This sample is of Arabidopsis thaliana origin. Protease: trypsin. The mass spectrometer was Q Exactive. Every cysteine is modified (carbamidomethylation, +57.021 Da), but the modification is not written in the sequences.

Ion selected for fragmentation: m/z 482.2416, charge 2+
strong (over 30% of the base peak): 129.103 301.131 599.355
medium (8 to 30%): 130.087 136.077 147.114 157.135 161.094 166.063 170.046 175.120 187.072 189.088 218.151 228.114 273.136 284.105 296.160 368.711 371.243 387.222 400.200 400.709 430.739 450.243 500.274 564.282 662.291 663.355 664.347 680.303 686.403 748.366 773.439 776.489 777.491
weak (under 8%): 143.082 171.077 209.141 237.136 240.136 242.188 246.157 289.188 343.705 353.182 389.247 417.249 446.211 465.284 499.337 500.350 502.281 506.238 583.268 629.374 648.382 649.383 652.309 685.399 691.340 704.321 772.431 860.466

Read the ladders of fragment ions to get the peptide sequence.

A precursor at m/z 482.2416 with charge 2+ means a neutral mass of 962.469 Da.

The y-ion series, read from the C-terminus, with a start of 19.018 (water plus a proton):
y1 147.114: +128.096 = K
y2 218.151: +71.037 = A
y3 289.188: +71.037 = A
y4 417.249: +128.061 = Q
y5 564.282: +147.033 = M(+15.99)
y6 663.355: +99.073 = V
Remaining mass between the last y ion and MH+: 300.12 = possibly H + Y, or N + W (order not shown)

b fragments, read from the N-terminus, starting with one proton (1.007):
b2 301.131: +300.124 = possibly H + Y, or N + W (order not shown)
b3 400.200: +99.069 = V

These steps get as far as <300.124>VM[Oxidation]QAAK, leaving the gaps open.

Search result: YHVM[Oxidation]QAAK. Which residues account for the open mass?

- YH: calculated 300.122, observed 300.124
Total: 962.464 Da calculated, 962.469 Da from the precursor.

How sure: 0.99
Identified fragments:
  129.103 y1-H2O
  130.087 y1-NH3
  136.077 immonium Y
  147.114 y1
  218.151 y2
  273.136 a2
  289.188 y3
  301.131 b2
  368.711 y7-CH4SO^2
  400.200 b3
  400.709 y7^2
  417.249 y4
  446.211 int(VM[Oxidation]QA)
  450.243 parent-CH4SO^2
  564.282 y5
  599.355 y6-CH4SO
  663.355 y6